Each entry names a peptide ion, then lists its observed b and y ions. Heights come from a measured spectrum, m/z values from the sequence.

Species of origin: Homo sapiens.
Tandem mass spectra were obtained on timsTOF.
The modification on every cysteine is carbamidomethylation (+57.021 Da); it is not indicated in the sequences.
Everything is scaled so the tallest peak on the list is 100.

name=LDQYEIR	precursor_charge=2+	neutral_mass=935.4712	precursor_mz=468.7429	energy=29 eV
#Ion m/z	INTENSITY	Annotation
229.12	43	b2
288.20	79	y2
357.18	63	b3
417.25	51	y3
520.24	18	b4
580.31	50	y4
708.37	81	y5
823.39	100	y6

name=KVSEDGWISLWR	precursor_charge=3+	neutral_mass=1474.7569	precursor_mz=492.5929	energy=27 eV
#Ion m/z	INTENSITY	Annotation
444.25	23	b4
474.28	57	y3
559.27	69	b5
561.31	33	y4
581.29	58	y9^2
616.29	100	b6
674.40	83	y5
802.37	31	b7

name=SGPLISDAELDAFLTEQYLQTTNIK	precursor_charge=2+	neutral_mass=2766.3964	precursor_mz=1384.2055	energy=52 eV
#Ion m/z	INTENSITY	Annotation
355.20	88	b4
576.34	54	y5
817.48	100	y7
980.54	56	y8
983.50	40	b10
1237.64	34	y10

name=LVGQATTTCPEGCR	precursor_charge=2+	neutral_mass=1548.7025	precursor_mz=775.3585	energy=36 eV
#Ion m/z	INTENSITY	Annotation
213.16	52	b2
270.18	73	b3
335.15	40	y2
392.17	35	y3
398.24	70	b4
469.28	42	b5
521.21	19	y4
570.32	46	b6
618.27	85	y5
671.37	24	b7
772.42	23	b8
778.30	41	y6
879.34	38	y7
932.45	41	b9
980.39	23	y8
1081.44	100	y9
1152.48	37	y10
1158.55	20	b11
1280.54	27	y11
1337.56	40	y12

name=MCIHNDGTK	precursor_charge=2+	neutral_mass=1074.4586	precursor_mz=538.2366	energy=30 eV
#Ion m/z	INTENSITY	Annotation
292.08	29	b2
305.18	34	y3
405.16	21	b3
420.21	18	y4
534.25	48	y5
542.22	22	b4
656.26	19	b5
671.31	100	y6
771.29	22	b6
784.39	17	y7
828.31	21	b7
929.36	16	b8
944.43	45	y8

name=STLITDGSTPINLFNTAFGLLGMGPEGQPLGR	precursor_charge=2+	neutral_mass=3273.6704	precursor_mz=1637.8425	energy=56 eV
#Ion m/z	INTENSITY	Annotation
442.28	63	y4
853.45	44	y8
876.43	68	b9
910.47	100	y9
1098.54	54	y11
1211.62	72	y12
1381.73	85	y14

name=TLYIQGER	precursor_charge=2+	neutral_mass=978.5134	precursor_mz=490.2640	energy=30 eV
#Ion m/z	INTENSITY	Annotation
361.18	17	y3
378.20	18	b3
489.24	45	y4
491.29	16	b4
602.33	55	y5
676.37	8	b6
765.39	100	y6
878.47	6	y7

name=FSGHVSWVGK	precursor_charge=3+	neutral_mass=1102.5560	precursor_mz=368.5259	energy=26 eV
#Ion m/z	INTENSITY	Annotation
204.13	46	y2
303.20	72	y3
401.19	41	b7^2
406.72	100	y7^2
435.24	51	y8^2
489.28	40	y4
576.31	52	y5
615.29	24	b6
675.38	46	y6